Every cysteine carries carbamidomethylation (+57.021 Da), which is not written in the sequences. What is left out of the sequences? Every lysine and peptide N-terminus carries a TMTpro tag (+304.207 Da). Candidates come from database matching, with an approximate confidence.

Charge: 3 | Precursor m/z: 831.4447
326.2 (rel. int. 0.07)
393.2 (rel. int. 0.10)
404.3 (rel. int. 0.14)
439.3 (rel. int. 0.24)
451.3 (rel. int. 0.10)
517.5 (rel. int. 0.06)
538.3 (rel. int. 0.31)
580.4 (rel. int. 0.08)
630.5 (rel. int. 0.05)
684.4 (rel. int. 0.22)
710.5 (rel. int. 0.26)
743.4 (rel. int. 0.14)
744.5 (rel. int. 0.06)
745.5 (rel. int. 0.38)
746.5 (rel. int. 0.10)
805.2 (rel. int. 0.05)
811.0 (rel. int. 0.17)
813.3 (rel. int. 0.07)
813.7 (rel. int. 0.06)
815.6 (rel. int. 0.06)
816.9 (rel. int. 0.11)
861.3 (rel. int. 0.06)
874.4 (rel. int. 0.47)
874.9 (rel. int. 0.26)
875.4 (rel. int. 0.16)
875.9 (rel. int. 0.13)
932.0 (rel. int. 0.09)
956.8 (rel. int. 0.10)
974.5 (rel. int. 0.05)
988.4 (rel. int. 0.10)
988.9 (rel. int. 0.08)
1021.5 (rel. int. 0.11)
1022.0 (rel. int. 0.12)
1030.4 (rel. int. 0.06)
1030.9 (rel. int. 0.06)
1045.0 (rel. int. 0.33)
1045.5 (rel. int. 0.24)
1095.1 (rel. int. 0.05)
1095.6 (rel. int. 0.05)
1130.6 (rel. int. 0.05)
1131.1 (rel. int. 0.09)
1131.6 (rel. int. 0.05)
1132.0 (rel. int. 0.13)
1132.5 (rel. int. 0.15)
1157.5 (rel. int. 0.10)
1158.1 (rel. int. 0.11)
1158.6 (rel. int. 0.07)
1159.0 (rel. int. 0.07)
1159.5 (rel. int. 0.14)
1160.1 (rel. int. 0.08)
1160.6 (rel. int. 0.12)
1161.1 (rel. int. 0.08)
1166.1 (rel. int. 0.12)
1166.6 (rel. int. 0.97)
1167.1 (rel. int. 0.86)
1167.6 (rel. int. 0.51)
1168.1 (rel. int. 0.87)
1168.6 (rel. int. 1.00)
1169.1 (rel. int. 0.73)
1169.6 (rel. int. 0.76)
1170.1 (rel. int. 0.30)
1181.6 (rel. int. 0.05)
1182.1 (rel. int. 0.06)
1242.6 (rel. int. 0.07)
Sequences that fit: not identified
Observed mass: 2491.312 Da

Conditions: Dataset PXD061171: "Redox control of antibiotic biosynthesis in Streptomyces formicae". Species sampled: Streptomyces formicae. The sample: material: whole-cell biomass; medium: SFM agar; time: 5 days growth. Protein digestion was performed with trypsin. Fragmentation by CID; spectra measured on Orbitrap Eclipse. Fragment masses are of low resolution, good to about 0.5 m/z.